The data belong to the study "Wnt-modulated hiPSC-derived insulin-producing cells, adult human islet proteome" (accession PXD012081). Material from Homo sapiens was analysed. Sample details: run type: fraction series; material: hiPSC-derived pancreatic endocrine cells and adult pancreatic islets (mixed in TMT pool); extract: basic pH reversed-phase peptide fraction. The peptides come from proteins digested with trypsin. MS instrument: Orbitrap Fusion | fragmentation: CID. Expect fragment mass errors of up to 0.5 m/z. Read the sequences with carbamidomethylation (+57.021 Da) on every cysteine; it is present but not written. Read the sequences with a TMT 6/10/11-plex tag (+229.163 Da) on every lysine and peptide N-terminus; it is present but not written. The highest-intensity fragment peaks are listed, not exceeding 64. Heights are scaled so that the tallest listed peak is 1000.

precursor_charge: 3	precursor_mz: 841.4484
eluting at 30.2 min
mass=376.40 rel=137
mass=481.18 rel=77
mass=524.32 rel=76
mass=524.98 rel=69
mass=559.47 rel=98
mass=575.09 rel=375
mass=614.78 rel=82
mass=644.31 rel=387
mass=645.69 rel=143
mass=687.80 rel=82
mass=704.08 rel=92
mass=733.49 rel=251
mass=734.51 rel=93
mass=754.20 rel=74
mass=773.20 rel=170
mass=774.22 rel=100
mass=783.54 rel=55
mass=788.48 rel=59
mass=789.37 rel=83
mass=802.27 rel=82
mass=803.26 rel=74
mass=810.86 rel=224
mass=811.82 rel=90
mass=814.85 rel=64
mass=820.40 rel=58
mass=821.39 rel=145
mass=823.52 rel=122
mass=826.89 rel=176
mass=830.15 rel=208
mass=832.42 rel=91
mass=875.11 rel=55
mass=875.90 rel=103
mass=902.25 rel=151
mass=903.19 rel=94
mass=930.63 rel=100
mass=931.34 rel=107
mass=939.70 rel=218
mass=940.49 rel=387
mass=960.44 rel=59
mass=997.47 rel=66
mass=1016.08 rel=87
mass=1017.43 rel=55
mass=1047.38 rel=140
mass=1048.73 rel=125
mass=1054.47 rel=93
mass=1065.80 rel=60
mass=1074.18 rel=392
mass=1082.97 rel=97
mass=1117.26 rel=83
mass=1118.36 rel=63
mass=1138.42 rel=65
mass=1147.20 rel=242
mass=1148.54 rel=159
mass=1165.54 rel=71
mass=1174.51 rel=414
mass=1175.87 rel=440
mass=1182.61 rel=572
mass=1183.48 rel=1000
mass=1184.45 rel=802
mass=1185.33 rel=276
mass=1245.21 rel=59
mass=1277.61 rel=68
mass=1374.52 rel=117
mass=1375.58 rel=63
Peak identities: 733.49 (y2 +KK); 832.42 (y3 +V); 960.44 (y4 +Q); 1047.38 (y5 +S); 524.32 (y5++); 1148.54 (y6 +T); 575.09 (y6++); 1277.61 (y7 +E); 754.20 (y9++ +TQ); 810.86 (y10++ +N); 875.90 (y11++ +E); 940.49 (y12++ +E); 997.47 (y13++ +D); 1054.47 (y14++ +N); 644.31 (b4); 773.20 (b5 +E); 902.25 (b6 +E); 1117.26 (b8 +NT); 559.47 (b8++); 1374.52 (b10 +QE); 687.80 (b10++); 1074.18 (b15++); 734.51 (y2 iso1); 774.22 (b5 iso1); 903.19 (b6 iso1); 1375.58 (b10 iso1)
Sequence: GQNDEENTQETSQVKK, probability 99%
Mods: only the fixed ones
Calculated monoisotopic mass: 2521.3229 Da
Matched intensity: 37%
Bonds covered: 14 of 15
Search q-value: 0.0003